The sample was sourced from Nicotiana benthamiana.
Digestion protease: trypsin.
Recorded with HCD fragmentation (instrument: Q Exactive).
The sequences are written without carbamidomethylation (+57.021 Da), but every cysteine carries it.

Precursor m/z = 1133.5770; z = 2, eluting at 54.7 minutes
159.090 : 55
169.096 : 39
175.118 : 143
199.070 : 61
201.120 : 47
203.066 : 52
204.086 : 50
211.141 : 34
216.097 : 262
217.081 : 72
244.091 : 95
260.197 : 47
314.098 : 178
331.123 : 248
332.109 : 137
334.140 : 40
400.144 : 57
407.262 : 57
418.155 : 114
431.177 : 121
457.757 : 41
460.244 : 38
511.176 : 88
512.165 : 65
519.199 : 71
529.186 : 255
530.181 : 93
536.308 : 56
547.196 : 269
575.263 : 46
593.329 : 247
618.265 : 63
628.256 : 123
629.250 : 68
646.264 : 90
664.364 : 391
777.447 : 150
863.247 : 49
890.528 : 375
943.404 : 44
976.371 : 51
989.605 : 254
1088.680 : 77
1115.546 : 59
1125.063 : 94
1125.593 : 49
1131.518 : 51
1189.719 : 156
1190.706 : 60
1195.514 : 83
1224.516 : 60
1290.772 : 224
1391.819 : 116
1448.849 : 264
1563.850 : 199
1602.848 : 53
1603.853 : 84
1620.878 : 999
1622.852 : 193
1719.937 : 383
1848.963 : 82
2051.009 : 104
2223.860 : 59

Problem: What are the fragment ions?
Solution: 260.197 y2 +LK, 407.262 y3 +F, 536.308 y4 +E, 593.329 y5 +G, 664.364 y6 +A, 777.447 y7 +L, 890.528 y8 +L, 989.605 y9 +V, 1088.680 y10 +V, 1189.719 y11 +T, 1290.772 y12 +T, 1391.819 y13 +T, 1448.849 y14 +G, 1563.850 y15 +D, 1620.878 y16 +G, 1719.937 y17 +V, 1848.963 y18 +E, 216.097 b2 +SQ, 331.123 b3 +D, 418.155 b4 +S, 547.196 b5 +E, 646.264 b6 +V, 976.371 b10, 1602.848 y16-H2O, 1603.853 y16-NH3, 199.070 b2-NH3, 314.098 b3-NH3, 400.144 b4-H2O, 529.186 b5-H2O, 530.181 b5-NH3, 628.256 b6-H2O, 629.250 b6-NH3, 519.199 a5, 1125.063 p-NH3++, 203.066 int(DS), 217.081 int(SE), 244.091 int(QD), 332.109 int(DSE), 334.140 int(GEF), 431.177 int(DSEV)

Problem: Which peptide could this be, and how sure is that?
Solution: SQDSEVGDGTTTVVLLAGEFLK (0.99)

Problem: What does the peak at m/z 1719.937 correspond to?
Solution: m/z 1719.937 = y17; the last 17 residues (VGDGTTTVVLLAGEFLK), charge 1+.